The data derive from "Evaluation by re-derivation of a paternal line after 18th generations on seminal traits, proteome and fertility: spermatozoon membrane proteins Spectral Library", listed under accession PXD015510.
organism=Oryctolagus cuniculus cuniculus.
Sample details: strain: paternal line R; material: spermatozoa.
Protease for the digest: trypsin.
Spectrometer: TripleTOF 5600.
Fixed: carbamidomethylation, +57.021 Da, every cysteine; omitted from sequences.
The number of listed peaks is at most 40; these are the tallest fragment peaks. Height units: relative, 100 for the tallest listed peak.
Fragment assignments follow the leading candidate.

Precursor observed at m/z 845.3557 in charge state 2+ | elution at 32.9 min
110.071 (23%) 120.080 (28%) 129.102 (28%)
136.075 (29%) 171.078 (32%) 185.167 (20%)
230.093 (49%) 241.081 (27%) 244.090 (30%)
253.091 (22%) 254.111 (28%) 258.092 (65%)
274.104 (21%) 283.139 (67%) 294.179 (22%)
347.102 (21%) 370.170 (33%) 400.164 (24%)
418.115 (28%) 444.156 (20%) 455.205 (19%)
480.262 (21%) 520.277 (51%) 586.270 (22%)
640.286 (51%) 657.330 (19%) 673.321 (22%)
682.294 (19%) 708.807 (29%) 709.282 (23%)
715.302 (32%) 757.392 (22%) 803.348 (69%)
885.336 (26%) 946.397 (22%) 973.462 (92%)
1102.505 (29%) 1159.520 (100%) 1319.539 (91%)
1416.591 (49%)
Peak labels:
  120.080 immonium F
  136.075 immonium Y
  258.092 internal PC
  274.104 b3
  347.102 internal CGE
  444.156 internal PCGE
  480.262 y4
  640.286 y5
  708.807 y12++
  803.348 y6
  973.462 y8
  1102.505 y9
  1159.520 y10
  1319.539 y11
  1416.591 y12
Candidate: DGTPCGEGLYCFASR
Reliability: firm, 99%
Elemental formula: C70H104N20O25S2
Calculated monoisotopic mass: 1688.6923 Da
Explained intensity: 50%
Measured neutral mass: 1688.697 Da